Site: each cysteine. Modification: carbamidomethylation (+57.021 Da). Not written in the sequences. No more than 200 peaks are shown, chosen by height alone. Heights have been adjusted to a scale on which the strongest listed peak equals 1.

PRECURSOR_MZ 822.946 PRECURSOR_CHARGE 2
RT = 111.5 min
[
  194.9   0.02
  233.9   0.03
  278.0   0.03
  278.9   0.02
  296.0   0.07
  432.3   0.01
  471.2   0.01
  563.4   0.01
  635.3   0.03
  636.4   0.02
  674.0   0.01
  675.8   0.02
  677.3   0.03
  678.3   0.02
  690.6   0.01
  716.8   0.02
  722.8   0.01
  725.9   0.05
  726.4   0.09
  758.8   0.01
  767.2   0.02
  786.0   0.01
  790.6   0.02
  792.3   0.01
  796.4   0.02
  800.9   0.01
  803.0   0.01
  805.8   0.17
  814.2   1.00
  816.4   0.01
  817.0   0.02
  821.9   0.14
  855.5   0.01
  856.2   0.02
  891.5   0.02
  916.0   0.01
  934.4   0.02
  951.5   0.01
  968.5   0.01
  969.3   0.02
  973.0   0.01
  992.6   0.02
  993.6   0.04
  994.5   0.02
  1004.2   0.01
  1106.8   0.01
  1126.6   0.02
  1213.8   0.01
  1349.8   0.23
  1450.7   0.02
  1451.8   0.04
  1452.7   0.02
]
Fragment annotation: 296.0 (b3+), 635.3 (b6-H2O+), 675.8 (y12++), 677.3 (y6+), 678.3 (y6+ isotope), 716.8 (y13-H2O++), 725.9 (y13++), 790.6 (y7+), 814.2 (parent-H2O++), 855.5 (b8+), 891.5 (y8+), 968.5 (b9+), 992.6 (y9+), 1349.8 (y12+), 1450.7 (y13+)
Best hit: GHTPFLTTLNMGTVR
Confidence: almost certain
Mods: none
Calculated monoisotopic mass: 1643.8454 Da
Matched intensity: 61%
Cleavages seen: 6 of 14
Species: Desulfococcus multivorans
Order taken from the database: G1-H2, P4-L6, N10-R15

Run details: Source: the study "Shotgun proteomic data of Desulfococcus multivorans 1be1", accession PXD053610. This one is from Desulfococcus multivorans DSM 2059. Experimental condition: strain: 1be1 (DSM 2059); material: cells; extract: whole-cell lysate, tryptic digest (soluble proteins, shotgun). The protein sample was treated with trypsin for digestion. Instrument of acquisition: Bruker Daltonics amaZon series. Fragment m/z values are accurate only to about 0.5.